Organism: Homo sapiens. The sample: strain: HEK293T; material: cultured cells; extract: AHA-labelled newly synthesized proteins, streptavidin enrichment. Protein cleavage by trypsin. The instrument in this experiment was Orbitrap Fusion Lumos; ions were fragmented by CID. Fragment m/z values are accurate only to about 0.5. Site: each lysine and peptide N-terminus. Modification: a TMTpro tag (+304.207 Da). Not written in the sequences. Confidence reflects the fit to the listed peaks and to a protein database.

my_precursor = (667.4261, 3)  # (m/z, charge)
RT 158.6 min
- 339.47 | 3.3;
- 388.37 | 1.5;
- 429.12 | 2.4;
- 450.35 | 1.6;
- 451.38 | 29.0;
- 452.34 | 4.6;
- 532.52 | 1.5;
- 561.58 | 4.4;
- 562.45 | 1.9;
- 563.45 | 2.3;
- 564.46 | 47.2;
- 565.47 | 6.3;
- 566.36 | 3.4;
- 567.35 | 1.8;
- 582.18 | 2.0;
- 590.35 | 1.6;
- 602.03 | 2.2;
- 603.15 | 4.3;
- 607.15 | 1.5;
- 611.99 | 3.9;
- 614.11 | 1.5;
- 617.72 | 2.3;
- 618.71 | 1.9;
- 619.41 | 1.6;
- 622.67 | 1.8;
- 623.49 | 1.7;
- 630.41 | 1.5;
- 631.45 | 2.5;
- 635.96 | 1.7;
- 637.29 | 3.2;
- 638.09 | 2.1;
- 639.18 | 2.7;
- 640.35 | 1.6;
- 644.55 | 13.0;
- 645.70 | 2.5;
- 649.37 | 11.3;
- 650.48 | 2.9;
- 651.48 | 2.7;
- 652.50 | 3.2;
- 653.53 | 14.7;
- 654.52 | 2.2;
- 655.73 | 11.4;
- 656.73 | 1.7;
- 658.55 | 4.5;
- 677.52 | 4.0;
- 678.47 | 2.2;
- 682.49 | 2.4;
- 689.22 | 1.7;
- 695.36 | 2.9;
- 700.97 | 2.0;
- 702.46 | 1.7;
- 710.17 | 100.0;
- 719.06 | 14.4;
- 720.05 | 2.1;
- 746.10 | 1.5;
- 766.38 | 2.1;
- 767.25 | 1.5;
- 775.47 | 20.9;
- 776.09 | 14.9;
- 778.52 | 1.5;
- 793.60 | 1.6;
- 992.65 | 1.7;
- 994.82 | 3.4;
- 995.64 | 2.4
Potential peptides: {"FSLVISGLTTILK": "99%"}
Mods: only the fixed ones
Formula: C82[13C]14H164N16[15N]4O24
Precursor error: -0.7 ppm
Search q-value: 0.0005
Protein: Neurofibromin (NF1, P21359)
Location: 51-63
Species: Homo sapiens
Observed mass: 1999.256 Da
Order not fixed by the main ion series: F1-L3, V4-L8
Marked peaks:
- y1, 451.38
- y2, 564.46
- y3, 677.52
- b3, 652.50
- b8^2, 561.58
- b9^2, 611.99
- b11^2, 719.06
- b10-H2O^2, 653.53
- b11-H2O^2, 710.17
- b12^2 or y12^2, 775.47
- y2+i, 565.47
- y3+i, 678.47